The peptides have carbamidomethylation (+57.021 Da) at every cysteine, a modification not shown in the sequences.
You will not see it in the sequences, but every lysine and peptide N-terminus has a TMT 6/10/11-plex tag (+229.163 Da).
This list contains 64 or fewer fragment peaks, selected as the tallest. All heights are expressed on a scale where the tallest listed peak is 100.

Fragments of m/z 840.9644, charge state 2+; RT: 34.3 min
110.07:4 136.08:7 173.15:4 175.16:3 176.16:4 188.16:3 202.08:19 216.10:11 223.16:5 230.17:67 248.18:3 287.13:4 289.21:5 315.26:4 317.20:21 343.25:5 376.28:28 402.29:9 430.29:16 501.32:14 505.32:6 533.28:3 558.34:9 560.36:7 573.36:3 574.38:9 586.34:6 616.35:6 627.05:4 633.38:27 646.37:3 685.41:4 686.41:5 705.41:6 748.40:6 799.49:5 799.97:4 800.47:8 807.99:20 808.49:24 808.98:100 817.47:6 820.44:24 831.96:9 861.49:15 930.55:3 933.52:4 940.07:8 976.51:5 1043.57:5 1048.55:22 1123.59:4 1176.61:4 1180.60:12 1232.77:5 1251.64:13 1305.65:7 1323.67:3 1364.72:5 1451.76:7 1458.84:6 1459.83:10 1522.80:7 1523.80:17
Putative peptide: SIAGFDLDQEK
How sure: firm, 99%
Mods: only the fixed ones | Calculated mass: 1679.9136 Da | Bonds covered: 10 of 10 | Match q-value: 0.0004 | From protein: 6-phosphogluconate dehydrogenase, decarboxylating (gndA, A0A411DHH8) | Peptide ends: one end was not made by the enzyme | Order taken from the database: none
Annotation:
- whole tag, 230.17
- a_1, 289.21
- b_1, 317.20
- y_1, 376.28
- a_2, 402.29
- b_2, 430.29
- b_3, 501.32
- y_2, 505.32
- b_4, 558.34
- y_3-NH3, 616.35
- y_3, 633.38
- b_5, 705.41
- y_4, 748.40
- b_6, 820.44
- precursor-H2O²⁺, 831.96
- y_5, 861.49
- b_7, 933.52
- y_6, 976.51
- b_8, 1048.55
- y_7, 1123.59
- b_9, 1176.61
- y_8, 1180.60
- y_9, 1251.64
- b_10, 1305.65
- y_10, 1364.72

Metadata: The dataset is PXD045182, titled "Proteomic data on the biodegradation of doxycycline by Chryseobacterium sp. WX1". The origin of the sample is Chryseobacterium sp. P567. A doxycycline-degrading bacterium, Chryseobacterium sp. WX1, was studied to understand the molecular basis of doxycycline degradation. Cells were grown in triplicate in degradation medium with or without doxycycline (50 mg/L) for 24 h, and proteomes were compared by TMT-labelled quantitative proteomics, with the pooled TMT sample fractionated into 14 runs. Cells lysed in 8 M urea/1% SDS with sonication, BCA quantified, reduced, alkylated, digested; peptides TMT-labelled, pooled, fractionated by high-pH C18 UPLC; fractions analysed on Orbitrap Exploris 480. Conditions of this sample: strain: WX1; material: cells; time: 24 h; medium: doxycycline degradation medium. Digestion was done with trypsin. Spectra from Orbitrap Exploris 480, fragmentation method HCD.